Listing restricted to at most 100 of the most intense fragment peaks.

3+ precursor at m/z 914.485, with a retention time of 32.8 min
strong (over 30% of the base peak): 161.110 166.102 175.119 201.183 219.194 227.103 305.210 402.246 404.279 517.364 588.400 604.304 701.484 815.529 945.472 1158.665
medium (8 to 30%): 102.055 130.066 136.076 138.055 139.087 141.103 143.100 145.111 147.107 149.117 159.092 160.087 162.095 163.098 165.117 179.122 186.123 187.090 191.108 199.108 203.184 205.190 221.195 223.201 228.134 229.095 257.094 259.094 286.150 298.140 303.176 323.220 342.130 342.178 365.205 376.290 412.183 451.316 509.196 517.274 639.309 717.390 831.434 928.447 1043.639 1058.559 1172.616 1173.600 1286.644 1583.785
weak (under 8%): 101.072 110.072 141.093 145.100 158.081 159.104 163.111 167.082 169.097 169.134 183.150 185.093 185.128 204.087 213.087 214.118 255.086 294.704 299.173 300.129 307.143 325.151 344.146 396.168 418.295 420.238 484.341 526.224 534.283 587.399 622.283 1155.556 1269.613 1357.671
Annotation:
mz,ion
101.072,immonium Q
102.055,immonium E
175.119,y1
185.093,int. DP-CO
185.128,int. IA
186.123,int. NV-CO
199.108,int. PE-CO
213.087,int. DP
214.118,int. NV
227.103,int. PE
228.134,int. IN
229.095,int. NN
286.150,y2-NH3
298.140,int. PEA
299.173,int. AIN
300.129,int. ANN
303.176,y2
305.210,tag ion
342.130,int. EDP
342.178,int. NNL
344.146,int. VED
376.290,a1
402.246,y3
404.279,b1
412.183,int. PEAN
517.274,y4
517.364,b2
526.224,int. PEANN
588.400,b3
604.304,y5
639.309,int. PEANNL
701.484,b4
717.390,y6
815.529,b5
831.434,y7
928.447,y8-NH3
945.472,y8
1043.639,b7
1058.559,y9
1158.665,b8
1172.616,y10
1269.613,y11-NH3
1286.644,y11
1357.671,y12
1583.785,y14
Candidates:
#1 (+304.21)-VIAINVEDPEANNLNNISDVQR	firm
Formula: C109[13C]7H193N34[15N]O41
Theoretical neutral mass: 2740.4298 Da
Explained intensity: 60%
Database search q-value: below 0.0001

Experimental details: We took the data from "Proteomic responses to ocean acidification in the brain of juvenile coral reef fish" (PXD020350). Sampled organism(s): Acanthochromis polyacanthus. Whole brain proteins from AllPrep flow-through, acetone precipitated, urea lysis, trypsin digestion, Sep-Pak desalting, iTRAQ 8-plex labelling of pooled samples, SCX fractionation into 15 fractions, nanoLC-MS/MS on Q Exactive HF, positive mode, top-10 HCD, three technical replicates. Recorded for this sample: material: whole brain; time: juvenile, 5 weeks old; extract: protein, tryptic peptides, SCX fractionated; mixed channels: control and elevated CO2 (short-term, long-term, inter-generational) for sensitive and tolerant parental phenotypes. For digestion, trypsin was used. Acquisition was done on Q Exactive HF.